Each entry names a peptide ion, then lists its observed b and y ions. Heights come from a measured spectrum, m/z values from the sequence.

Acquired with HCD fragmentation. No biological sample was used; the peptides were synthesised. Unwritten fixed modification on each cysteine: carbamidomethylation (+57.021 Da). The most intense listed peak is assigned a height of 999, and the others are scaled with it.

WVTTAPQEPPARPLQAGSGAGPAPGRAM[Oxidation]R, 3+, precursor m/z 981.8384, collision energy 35
175.119 | 246 y1
286.155 | 999 b2
387.203 | 304 b3
488.250 | 74 b4
559.287 | 169 b5
774.404 | 461 y7
872.462 | 78 b16++
967.510 | 169 y20++
1008.518 | 218 b20++
1016.037 | 286 y21++
1144.588 | 122 y23++
1193.114 | 281 y24++
1329.680 | 143 y27++

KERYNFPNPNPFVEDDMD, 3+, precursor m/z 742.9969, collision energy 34
134.045 | 417 y1
258.145 | 22 b2
265.085 | 424 y2
380.112 | 18 y3
414.246 | 36 b3
419.714 | 66 b6++
468.240 | 90 b7++
525.262 | 391 b8++
573.788 | 185 b9++
577.309 | 41 b4
624.182 | 30 y5
630.810 | 999 b10++
679.336 | 381 b11++
691.352 | 103 b5
752.870 | 505 b12++
802.404 | 325 b13++
838.421 | 248 b6
866.926 | 79 b14++
924.439 | 35 b15++
935.473 | 73 b7
981.953 | 237 b16++
1049.516 | 401 b8
1146.569 | 52 b9
1260.612 | 274 b10

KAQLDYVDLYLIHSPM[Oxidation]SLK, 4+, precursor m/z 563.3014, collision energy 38
110.071 | 331 imm H
147.113 | 201 y1
200.139 | 96 b2
260.197 | 95 y2
278.658 | 12 b5++
328.198 | 261 b3
347.229 | 145 y3
408.208 | 338 y7++
441.282 | 249 b4
464.750 | 125 y8++
494.264 | 33 y4
521.292 | 155 y9++
556.309 | 990 b5
591.317 | 565 y5
602.823 | 197 y10++
605.311 | 49 b10++
659.365 | 59 y11++
678.349 | 491 y6
716.879 | 98 y12++
718.395 | 38 b12++
719.372 | 999 b6
766.413 | 15 y13++
815.408 | 526 y7
818.441 | 72 b7
928.492 | 231 y8
933.468 | 205 b8
1041.576 | 90 y9
1204.639 | 14 y10

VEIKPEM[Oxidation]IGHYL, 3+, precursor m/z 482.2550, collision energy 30
132.102 | 99 y1
229.118 | 693 b2
295.165 | 324 y2
342.202 | 25 b3
348.700 | 8 b6++
422.218 | 37 b7++
432.224 | 99 y3
488.234 | 598 y8++
489.246 | 215 y4
552.281 | 482 y9++
575.800 | 87 b10++
602.330 | 124 y5
608.823 | 377 y10++
673.345 | 393 y11++
696.393 | 24 b6
749.365 | 76 y6
843.428 | 22 b7
878.408 | 39 y7
975.460 | 999 y8
1013.534 | 24 b9
1103.555 | 42 y9